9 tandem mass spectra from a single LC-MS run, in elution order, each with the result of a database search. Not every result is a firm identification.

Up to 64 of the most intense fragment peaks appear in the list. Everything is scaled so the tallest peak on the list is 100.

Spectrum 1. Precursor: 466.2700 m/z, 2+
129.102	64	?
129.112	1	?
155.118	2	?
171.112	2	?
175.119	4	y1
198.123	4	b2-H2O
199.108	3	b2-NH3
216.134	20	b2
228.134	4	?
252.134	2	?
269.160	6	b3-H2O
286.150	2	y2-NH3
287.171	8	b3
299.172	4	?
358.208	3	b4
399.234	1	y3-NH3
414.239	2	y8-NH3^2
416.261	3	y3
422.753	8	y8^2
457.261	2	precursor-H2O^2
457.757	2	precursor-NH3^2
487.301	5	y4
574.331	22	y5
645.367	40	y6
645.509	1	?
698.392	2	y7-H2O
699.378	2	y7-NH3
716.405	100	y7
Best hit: SKAASALQR (almost certain)

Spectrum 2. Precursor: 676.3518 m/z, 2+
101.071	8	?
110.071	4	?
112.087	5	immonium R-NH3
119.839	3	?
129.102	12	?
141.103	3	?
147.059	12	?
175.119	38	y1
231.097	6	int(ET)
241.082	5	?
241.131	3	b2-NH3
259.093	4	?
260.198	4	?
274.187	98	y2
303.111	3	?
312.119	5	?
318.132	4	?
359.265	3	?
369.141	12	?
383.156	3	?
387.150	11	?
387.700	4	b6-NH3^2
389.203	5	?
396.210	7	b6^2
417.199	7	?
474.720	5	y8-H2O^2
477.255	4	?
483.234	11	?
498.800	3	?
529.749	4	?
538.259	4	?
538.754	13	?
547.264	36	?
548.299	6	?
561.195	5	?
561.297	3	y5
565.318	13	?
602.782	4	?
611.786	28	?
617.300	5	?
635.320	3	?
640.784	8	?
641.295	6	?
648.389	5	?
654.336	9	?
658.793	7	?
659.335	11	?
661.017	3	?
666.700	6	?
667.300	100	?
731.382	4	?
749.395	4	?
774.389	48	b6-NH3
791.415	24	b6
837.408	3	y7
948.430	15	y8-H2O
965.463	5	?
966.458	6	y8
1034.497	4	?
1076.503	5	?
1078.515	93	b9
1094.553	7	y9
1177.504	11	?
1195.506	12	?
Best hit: TRKEFETADVR (almost certain)

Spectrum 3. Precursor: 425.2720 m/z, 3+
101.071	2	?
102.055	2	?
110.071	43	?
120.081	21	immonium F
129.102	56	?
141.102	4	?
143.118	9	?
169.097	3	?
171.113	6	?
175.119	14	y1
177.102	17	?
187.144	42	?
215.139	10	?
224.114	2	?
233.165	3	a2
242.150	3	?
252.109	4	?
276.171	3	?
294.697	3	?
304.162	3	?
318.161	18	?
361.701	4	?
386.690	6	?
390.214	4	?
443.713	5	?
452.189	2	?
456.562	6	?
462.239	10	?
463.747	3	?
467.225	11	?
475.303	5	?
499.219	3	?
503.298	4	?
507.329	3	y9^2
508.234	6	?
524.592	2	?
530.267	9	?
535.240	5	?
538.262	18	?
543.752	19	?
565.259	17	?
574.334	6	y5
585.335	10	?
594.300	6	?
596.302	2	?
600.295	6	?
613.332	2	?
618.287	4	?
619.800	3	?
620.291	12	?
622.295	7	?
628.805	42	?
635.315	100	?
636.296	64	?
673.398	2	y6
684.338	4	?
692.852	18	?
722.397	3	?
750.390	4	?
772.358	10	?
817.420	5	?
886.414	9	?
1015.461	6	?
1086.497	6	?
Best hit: FIKIVVGDKVR (highly likely)
Likely interfering peptide: LGFKGLAENHPAYER, charge 4, m/z 426.22; its peaks: 171.113 is b2; 304.162 is y2; 467.225 is y3; 503.298 is b5; 538.262 is y4; 635.315 is y5; 886.414 is y7; 1015.461 is y8; 1086.497 is y9

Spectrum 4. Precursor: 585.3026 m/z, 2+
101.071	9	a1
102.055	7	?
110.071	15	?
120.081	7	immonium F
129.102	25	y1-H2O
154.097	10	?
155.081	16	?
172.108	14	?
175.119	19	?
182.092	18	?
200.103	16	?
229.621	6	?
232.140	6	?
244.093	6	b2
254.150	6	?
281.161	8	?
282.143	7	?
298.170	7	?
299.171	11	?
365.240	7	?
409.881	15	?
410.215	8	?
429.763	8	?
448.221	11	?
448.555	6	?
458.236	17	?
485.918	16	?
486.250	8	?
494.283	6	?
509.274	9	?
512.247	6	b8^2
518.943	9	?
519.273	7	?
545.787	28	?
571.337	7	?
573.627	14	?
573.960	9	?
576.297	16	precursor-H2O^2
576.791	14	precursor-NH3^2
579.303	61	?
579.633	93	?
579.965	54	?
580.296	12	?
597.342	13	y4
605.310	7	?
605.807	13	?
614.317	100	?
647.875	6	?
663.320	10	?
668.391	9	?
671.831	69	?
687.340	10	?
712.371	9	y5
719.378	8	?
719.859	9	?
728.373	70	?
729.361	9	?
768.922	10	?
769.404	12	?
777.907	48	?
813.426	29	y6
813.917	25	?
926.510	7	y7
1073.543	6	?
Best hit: QDLTDFFRK (highly likely)

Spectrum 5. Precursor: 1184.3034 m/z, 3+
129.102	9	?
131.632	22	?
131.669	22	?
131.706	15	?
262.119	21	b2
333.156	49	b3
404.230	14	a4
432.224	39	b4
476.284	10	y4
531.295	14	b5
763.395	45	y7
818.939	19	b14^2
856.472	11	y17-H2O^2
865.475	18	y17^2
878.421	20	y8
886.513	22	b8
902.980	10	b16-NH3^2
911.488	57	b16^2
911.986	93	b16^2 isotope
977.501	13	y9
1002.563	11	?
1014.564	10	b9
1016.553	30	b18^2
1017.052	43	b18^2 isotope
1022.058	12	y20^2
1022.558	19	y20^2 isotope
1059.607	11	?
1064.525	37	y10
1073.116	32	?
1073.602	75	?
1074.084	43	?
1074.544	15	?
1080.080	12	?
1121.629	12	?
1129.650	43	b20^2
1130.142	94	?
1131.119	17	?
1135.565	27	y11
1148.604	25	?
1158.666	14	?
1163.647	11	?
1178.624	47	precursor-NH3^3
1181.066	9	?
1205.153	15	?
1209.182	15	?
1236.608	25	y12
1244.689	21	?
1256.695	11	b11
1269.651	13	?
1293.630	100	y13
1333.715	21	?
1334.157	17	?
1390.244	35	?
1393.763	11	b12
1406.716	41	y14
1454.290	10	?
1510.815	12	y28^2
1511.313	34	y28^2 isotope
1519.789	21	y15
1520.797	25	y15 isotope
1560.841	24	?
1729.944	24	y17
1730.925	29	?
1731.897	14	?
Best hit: FNAVVNKIQELHDKGQPILIGTASVDASETLSR (almost certain)

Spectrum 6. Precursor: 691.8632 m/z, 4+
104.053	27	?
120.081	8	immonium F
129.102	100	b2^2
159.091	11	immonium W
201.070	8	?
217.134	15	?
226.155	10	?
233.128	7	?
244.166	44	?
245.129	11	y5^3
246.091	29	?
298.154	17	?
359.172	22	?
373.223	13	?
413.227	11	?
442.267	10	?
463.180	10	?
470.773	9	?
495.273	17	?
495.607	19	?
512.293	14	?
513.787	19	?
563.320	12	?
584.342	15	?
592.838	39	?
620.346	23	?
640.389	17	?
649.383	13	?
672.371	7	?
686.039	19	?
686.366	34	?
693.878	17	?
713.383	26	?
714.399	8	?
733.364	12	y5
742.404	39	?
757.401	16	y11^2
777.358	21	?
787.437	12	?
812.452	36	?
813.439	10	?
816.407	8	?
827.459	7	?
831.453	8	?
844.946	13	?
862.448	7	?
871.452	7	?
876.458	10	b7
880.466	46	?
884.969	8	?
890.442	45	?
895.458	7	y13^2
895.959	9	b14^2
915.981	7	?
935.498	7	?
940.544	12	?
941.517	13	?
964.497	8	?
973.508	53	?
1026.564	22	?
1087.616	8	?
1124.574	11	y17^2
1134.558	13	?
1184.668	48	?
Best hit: KKPYPFDVFEPKWQQIWDERK (highly likely)
Likely interfering peptide: KWADFEIPFKVEAAPTPK, charge 3, m/z 692.04; its peaks: 244.166 is y2; 442.267 is y4; 584.342 is y6; 713.383 is y7; 777.358 is b6; 812.452 is y8; 890.442 is b7; 940.544 is y9; 1087.616 is y10; 1134.558 is b9; 1184.668 is y11

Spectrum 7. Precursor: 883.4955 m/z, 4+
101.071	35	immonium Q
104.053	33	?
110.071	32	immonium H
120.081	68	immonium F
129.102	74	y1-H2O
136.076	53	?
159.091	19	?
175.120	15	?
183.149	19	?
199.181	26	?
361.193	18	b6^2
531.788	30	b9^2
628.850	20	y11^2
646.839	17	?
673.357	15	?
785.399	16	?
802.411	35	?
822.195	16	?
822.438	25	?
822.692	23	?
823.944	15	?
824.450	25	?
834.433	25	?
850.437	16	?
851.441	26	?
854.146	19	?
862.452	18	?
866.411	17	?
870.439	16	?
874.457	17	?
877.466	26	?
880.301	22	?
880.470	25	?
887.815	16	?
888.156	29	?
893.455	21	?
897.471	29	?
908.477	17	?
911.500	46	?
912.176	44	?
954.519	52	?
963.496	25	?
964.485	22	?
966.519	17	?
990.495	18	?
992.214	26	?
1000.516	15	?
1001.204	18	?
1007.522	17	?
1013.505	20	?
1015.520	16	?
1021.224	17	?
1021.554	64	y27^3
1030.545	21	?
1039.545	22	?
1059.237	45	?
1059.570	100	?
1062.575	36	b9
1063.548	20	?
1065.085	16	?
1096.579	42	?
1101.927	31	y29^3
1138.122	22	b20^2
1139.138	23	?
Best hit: RAIQHDLLDPLSLKLLEGDFPEGTEIVVREK (about even)

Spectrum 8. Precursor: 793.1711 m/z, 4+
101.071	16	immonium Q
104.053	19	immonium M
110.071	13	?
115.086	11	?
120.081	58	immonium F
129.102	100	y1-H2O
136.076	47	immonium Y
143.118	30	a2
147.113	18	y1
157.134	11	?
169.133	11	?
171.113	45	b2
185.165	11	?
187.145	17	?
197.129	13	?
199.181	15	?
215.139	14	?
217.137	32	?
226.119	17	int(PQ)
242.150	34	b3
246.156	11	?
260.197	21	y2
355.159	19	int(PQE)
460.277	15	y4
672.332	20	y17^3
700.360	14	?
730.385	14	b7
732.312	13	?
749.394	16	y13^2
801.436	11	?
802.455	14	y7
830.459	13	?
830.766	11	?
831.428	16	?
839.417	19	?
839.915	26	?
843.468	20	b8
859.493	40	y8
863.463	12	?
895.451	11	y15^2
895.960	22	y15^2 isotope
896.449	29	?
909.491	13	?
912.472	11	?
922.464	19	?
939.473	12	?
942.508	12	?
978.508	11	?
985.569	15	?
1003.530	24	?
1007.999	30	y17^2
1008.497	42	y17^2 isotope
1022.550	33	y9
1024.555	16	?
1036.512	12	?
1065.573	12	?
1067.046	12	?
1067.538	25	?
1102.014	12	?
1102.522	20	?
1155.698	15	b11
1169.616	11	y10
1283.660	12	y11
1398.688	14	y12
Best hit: VAALM[+15.9949]EVLKLAPQEYVDNFYGDVKAEIK (almost certain)

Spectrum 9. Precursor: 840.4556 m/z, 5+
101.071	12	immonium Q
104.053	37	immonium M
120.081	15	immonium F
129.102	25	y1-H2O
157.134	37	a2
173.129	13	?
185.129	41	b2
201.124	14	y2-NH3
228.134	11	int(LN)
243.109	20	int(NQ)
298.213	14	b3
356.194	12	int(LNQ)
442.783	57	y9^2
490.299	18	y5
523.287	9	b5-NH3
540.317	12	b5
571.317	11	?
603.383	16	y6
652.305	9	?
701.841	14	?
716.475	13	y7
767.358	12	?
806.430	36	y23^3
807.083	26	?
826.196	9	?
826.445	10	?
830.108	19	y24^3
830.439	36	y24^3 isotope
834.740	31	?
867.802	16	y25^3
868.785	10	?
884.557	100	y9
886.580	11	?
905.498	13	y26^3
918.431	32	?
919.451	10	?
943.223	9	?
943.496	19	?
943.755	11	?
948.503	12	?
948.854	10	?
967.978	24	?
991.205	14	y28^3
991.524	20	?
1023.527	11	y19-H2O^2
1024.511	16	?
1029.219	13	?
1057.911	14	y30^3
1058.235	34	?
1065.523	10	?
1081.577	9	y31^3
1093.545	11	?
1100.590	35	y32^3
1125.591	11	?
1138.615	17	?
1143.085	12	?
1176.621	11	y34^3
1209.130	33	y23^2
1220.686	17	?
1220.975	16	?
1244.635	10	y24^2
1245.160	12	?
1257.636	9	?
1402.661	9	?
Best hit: ALLNQMDLGASLEQLLAPGKANSFRDSENVMPALLGKSAK (highly likely)

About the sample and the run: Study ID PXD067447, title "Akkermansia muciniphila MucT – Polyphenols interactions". Sample species: Akkermansia muciniphila ATCC BAA-835. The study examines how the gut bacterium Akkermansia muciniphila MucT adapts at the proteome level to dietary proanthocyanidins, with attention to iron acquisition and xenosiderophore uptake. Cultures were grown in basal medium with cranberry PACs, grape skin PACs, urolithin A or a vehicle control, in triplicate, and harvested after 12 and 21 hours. Conditions of this sample: strain: MucT (ATCC BAA-835); material: cells; medium: basal medium; treatment: vehicle control; time: 21 h. The peptides result from digestion with trypsin. Data were collected with HCD fragmentation on Orbitrap Exploris 480.